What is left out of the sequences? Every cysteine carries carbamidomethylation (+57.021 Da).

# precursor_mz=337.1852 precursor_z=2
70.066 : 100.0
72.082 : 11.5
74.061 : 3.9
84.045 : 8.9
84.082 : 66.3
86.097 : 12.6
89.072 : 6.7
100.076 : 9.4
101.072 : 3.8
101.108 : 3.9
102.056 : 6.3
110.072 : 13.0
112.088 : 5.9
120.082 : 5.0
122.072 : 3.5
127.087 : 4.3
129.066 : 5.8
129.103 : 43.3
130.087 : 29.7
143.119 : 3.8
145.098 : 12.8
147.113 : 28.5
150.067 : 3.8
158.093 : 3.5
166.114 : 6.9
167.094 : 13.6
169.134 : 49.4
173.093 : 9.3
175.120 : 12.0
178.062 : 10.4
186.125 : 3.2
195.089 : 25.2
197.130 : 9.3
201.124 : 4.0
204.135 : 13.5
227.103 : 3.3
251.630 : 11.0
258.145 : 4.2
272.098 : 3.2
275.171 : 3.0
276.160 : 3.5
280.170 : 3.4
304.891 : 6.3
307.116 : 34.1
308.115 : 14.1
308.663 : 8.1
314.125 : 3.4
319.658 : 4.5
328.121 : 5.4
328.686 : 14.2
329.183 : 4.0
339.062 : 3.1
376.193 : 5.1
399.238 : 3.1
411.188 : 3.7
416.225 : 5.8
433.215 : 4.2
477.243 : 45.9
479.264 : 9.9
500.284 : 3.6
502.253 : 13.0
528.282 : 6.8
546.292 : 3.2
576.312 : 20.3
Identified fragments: 175.120 y1 +R | 416.225 y4 +GPS | 201.124 b2 +TV | 258.145 b3 +G | 158.093 y1-NH3 | 74.061 a1 | 70.066 imm(P) | 72.082 imm(V) | 112.088 imm(R-NH3)
ID: TVGGPSR (0.50); alternatively another sequence or form (0.50)
Measured neutral mass: 672.356 Da

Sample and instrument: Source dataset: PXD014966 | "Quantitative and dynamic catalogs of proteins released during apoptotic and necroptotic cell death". The biological source of the sample is Homo sapiens. Recorded for this sample: time: 1 h; method: label-free. The proteins were cleaved with trypsin. Precursor fragmentation: HCD.